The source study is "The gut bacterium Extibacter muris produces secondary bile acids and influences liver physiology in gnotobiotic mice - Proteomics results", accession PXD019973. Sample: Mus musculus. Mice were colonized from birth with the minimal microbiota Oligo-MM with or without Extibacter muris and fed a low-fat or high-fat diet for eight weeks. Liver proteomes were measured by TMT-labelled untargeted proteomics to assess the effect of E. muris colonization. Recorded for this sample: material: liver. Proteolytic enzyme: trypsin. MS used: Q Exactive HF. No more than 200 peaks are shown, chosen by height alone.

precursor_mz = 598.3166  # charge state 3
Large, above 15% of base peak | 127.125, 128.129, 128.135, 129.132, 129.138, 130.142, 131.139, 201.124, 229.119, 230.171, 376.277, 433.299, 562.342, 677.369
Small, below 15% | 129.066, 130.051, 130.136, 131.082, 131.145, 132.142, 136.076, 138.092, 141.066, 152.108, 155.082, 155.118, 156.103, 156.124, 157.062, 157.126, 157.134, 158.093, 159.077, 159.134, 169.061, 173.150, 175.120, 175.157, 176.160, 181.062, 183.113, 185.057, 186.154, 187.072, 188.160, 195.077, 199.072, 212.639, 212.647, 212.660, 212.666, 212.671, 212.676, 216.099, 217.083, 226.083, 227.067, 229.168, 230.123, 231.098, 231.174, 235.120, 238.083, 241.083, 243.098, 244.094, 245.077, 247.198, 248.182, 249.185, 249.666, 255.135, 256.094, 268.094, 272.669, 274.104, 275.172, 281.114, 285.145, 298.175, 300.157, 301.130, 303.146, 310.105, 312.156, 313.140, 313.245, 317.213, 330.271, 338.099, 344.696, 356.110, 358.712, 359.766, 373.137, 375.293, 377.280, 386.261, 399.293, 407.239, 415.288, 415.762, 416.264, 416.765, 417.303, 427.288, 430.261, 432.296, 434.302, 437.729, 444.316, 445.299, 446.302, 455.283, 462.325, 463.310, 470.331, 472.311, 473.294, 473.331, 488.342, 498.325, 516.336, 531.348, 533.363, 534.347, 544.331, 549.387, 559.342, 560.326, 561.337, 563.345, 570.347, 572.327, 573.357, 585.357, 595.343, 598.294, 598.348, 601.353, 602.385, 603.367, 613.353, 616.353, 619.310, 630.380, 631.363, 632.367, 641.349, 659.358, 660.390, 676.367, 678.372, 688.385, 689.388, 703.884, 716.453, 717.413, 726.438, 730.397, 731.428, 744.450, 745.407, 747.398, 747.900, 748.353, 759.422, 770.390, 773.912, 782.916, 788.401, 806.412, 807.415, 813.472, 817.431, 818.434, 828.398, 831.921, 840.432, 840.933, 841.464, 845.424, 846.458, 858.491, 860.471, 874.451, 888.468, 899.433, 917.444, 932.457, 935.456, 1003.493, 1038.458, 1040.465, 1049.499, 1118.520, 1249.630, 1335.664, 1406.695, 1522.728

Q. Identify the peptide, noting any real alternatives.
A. IDASK(tmt)NEEDEGK(tmt)
Confidence: 99%
Lower-ranked matches: nothing close

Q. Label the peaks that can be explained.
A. 127.13 -> reporter, 128.13 -> reporter, 128.14 -> reporter, 129.13 -> reporter, 129.14 -> reporter, 130.14 -> reporter, 130.14 -> reporter, 131.14 -> reporter, 131.15 -> reporter, 132.14 -> reporter 13C, 201.12 -> a2, 229.12 -> b2, 230.12 -> b2 13C, 230.17 -> whole tag, 231.17 -> whole tag 13C, 256.09 -> internal DAS-H2O, 272.67 -> y3-H2O++, 274.10 -> internal DAS, 300.16 -> b3, 373.14 -> internal NEE, 376.28 -> y1, 377.28 -> y1 13C, 415.29 -> y2-H2O, 433.30 -> y2, 434.30 -> y2 13C, 498.33 -> internal ASK(tmt)-H2O, 516.34 -> internal ASK(tmt), 544.33 -> y3-H2O, 559.34 -> internal SK(tmt)N, 562.34 -> y3, 563.35 -> y3 13C, 601.35 -> internal K(tmt)NE, 630.38 -> internal ASK(tmt)N, 631.36 -> internal DASK(tmt), 632.37 -> internal DASK(tmt) 13C, 659.36 -> y4-H2O, 677.37 -> y4, 678.37 -> y4 13C, 688.39 -> internal SK(tmt)NE, 689.39 -> internal SK(tmt)NE 13C, 703.88 -> y8++, 716.45 -> a5, 726.44 -> b5-H2O, 730.40 -> internal K(tmt)NEE, 744.45 -> b5, 747.40 -> y9++, 747.90 -> y9++ 13C, 773.91 -> y10-H2O++, 782.92 -> y10++, 788.40 -> y5-H2O, 806.41 -> y5, 807.42 -> y5 13C, 831.92 -> y11-NH3++, 840.43 -> y11++, 840.93 -> y11++ 13C, 841.46 -> b6-NH3, 858.49 -> b6, 917.44 -> y6-H2O, 935.46 -> y6, 1049.50 -> y7

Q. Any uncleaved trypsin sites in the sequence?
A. 1, after K5.

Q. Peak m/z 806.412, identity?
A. m/z 806.412 is labelled y5, which refers to the last 5 residues (EDEGK), charge 1+.

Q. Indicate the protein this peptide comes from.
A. Heterogeneous nuclear ribonucleoprotein D (Hnrnpd, G3X9W0), residues 68 to 79.